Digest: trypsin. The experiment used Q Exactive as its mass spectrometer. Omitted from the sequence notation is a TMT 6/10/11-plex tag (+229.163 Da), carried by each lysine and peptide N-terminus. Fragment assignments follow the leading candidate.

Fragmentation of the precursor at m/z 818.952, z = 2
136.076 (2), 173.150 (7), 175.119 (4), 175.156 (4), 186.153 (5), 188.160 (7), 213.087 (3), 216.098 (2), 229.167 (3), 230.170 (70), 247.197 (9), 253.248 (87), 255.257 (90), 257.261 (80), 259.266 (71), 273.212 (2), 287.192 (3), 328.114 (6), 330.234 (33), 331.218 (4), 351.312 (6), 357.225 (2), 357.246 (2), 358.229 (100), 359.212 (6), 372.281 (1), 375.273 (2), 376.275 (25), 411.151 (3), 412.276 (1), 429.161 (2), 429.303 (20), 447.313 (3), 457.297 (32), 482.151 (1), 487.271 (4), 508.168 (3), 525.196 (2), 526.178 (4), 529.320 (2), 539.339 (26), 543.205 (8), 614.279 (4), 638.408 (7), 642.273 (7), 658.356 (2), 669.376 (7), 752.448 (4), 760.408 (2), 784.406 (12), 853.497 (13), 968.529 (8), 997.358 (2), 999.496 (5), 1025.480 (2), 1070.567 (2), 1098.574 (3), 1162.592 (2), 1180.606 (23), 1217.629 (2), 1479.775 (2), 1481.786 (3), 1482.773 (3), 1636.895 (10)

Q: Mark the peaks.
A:
y1 +K: 376.28
y2 +Y: 539.34
y3 +V: 638.41
y4 +N: 752.45
y5 +T: 853.50
y6 +D: 968.53
y8 +PD: 1180.61
b1 +Q: 358.23
b2 +V: 457.30
b4 +PD: 669.38
b5 +D: 784.41
b7 +TN: 999.50
y8-H2O: 1162.59
a1: 330.23
a2: 429.30
parent: 1636.90
int PDD: 328.11
int PDDT: 429.16
int PDDTN: 543.21
int PDDTNV: 642.27
imm. Y: 136.08
whole tag: 230.17

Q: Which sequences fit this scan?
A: QVPDDTNVYK
Assignment confidence: very strong, 99%
Other contenders: none found

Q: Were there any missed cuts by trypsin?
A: Missed cleavages: none.

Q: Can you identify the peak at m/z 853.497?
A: Peak at m/z 853.497, assigned y5: the last 5 residues (TNVYK), charge 1+.

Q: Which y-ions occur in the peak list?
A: y1, y2, y3, y4, y5, y6 and y8.